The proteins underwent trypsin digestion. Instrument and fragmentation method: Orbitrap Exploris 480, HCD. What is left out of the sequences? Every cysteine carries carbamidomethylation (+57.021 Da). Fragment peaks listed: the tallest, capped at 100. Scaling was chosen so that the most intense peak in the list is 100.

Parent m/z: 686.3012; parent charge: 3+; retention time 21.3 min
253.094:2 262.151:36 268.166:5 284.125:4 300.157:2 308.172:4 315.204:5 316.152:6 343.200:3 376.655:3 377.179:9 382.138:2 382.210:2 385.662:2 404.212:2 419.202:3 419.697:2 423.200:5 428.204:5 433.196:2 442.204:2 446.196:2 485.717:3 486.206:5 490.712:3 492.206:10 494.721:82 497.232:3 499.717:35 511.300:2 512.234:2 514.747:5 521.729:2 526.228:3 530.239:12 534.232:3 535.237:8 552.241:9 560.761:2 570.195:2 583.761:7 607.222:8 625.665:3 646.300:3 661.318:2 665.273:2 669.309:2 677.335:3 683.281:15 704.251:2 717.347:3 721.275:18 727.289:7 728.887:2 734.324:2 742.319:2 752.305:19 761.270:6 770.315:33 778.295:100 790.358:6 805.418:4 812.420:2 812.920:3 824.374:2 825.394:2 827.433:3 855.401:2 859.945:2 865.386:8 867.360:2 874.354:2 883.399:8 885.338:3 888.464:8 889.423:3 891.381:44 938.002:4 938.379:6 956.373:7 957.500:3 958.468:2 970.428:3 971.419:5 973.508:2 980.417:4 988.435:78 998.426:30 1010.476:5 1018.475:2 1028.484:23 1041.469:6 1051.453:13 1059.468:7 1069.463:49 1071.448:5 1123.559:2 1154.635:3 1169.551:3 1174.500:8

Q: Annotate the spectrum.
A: y2 at 262.15; y3 at 377.18; y4 at 492.21; y6 at 721.28; y7 at 778.30; y8 at 891.38; y8 2+ at 446.20; y9 at 988.44; y9 2+ at 494.72; y10 at 1059.47; y10 2+ at 530.24; y11 at 1174.50; b3 at 308.17; b4 at 423.20; b5 at 552.24; b6 at 683.28; b7 at 770.32; b7 2+ at 385.66; b8 at 883.40; b8 2+ at 442.20; b9 at 998.43; b9 2+ at 499.72; b10 at 1069.46; b10 2+ at 535.24; b11 2+ at 583.76; y6-NH3 at 704.25; y7-NH3 at 761.27; y8-NH3 at 874.35; y9-H2O at 970.43; y9-H2O 2+ at 485.72; y9-NH3 2+ at 486.21; y10-H2O at 1041.47; y10-NH3 2+ at 521.73; b5-H2O at 534.23; b6-H2O at 665.27; b7-H2O at 752.31; b7-H2O 2+ at 376.66; b8-H2O at 865.39; b8-H2O 2+ at 433.20; b9-H2O at 980.42; b9-H2O 2+ at 490.71; b10-H2O at 1051.45; b10-H2O 2+ at 526.23; a7 at 742.32; a8 at 855.40; int. HD at 253.09; int. PLG at 268.17; int. DAP at 284.13; int. IDA at 300.16; int. SID at 316.15; int. HDE at 382.14; int. PLGN at 382.21; int. PLGND at 497.23

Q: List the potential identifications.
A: LGHDEMSIDAPLGNDDDSR [0.99]
Probably co-isolated: VNLHFVDSQEVEEQGAEK, charge 3, m/z 686.66; its peaks: y4 at 404.21; y6 at 661.32; y7 at 790.36; y8 at 889.42; y9 at 1018.48